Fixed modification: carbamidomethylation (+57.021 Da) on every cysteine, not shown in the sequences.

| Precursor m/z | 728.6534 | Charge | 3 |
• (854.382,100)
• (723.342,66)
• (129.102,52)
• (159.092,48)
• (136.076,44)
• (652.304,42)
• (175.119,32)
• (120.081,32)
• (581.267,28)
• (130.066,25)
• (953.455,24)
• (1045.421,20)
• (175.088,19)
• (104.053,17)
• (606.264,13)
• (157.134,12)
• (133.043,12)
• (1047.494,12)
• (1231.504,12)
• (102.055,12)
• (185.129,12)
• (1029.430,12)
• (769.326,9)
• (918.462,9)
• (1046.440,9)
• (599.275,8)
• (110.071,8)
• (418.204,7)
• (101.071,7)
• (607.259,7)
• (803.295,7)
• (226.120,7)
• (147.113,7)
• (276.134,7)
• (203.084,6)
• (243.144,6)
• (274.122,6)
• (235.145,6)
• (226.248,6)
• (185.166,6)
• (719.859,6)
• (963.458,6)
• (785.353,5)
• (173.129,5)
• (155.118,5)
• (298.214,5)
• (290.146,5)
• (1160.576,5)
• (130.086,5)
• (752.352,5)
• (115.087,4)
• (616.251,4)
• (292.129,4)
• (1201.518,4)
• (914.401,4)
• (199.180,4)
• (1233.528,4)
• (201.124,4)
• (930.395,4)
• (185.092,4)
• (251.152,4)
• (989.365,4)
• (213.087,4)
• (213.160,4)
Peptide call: KNPDGSWEDW[Oxidation]VMAAYQDR
P(correct): 0.60
Next best: KNPDGSW[Oxidation]EDWVMAAYQDR - 0.35
Localization is not certain.
Precursor neutral mass: 2182.938 Da
Peak assignments for the first candidate: 175.119 y1, 290.146 y2, 418.204 y3, 581.267 y4, 652.304 y5, 723.342 y6, 854.382 y7, 953.455 y8, 243.144 b2, 599.275 b6, 785.353 b7, 914.401 b8, 1029.430 b9, 1231.504 b10, 616.251 b10^2, 226.120 b2-NH3, 175.088 int MA-CO, 185.092 int PD-CO, 203.084 int MA, 213.087 int PD, 274.122 int MAA, 292.129 int YQ, 101.071 imm(Q), 102.055 imm(E), 104.053 imm(M), 136.076 imm(Y), 159.092 imm(W)

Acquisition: Protease: trypsin. Run on Orbitrap Exploris 480.